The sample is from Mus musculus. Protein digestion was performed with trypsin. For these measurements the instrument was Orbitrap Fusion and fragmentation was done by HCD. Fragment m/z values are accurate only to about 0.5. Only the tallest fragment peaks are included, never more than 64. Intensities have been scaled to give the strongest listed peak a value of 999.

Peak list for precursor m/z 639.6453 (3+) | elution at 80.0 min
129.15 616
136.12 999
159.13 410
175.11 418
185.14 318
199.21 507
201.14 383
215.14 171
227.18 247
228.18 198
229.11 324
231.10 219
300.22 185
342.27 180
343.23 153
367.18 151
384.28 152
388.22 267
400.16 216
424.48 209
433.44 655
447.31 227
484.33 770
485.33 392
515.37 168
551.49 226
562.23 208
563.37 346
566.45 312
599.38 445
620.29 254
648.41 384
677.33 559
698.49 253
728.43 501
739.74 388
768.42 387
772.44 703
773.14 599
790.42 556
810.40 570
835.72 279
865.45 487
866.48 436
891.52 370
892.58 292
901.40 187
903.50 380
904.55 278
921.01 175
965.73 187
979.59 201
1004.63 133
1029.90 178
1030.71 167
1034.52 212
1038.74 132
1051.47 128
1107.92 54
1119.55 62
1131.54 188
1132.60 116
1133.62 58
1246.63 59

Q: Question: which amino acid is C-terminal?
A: R, that is, arginine.

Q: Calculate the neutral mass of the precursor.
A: The neutral mass is 1915.914 Da, from (m/z − 1.00728) × 3.

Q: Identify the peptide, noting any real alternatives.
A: QAIAESWPMILDDSNAR, almost certain, 99%

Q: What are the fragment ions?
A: 159.13: imm W | 175.11: y1 | 342.27: y3-H2O | 367.18: b4-NH3 | 384.28: b4 | 433.44: b8-H2O++ | 447.31: y4 | 562.23: y5 | 566.45: y10++ | 677.33: y6 | 768.42: b7-H2O | 790.42: y7 | 903.50: y8 | 904.55: y8 isotope | 1034.52: y9 | 1131.54: y10 | 1132.60: y10 isotope

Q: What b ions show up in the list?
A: b4.

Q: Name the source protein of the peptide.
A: L-threonine 3-dehydrogenase, mitochondrial (Tdh, Q8K3F7), residues 325 to 341.

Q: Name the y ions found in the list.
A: y1, y4, y5, y6, y7, y8, y9 and y10.